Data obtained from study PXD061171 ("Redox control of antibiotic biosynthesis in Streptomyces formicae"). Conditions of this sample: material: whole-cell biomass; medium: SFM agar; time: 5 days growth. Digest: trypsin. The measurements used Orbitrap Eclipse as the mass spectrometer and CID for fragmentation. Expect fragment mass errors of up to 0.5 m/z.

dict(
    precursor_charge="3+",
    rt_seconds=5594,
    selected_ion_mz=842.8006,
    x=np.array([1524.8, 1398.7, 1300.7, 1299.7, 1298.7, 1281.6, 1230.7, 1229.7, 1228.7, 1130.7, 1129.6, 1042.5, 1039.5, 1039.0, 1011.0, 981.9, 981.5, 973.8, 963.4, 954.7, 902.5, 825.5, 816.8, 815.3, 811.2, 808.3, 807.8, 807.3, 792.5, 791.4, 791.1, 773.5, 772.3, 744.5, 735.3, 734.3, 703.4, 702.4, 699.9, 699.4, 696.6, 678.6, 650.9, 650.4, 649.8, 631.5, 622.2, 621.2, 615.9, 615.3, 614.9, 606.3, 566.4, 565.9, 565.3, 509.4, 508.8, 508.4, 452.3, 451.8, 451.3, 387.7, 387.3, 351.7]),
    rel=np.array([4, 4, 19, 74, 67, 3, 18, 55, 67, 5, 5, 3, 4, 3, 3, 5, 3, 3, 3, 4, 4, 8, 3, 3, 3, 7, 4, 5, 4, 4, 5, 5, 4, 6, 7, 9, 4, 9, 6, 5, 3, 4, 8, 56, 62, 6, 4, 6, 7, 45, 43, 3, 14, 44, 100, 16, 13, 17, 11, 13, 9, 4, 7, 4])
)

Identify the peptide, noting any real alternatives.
{"[TMTpro]-IAAAAAENLVPC[Carbamidomethyl]SFELGGK[TMTpro]": "99%"}

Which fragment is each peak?
m/z 565.3: y3
m/z 1298.7: y9
m/z 1228.7: b10
m/z 649.8: y9++
m/z 1229.7: b10 isotope
m/z 615.3: b10++
m/z 508.4: y2
m/z 508.8: b8++
m/z 451.8: b7++
m/z 734.3: b12-H2O++
m/z 702.4: b5
m/z 451.3: y1
m/z 631.5: b4
m/z 773.5: b6
m/z 1129.6: b9
m/z 699.4: y10++
m/z 678.6: y4
m/z 902.5: b7
m/z 954.7: y6
m/z 703.4: b5 isotope
m/z 1281.6: y9-NH3
m/z 981.5: b16++

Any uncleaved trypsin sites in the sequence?
The peptide contains none.

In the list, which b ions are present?
b4, b5, b6, b7, b8, b9, b10 and b16.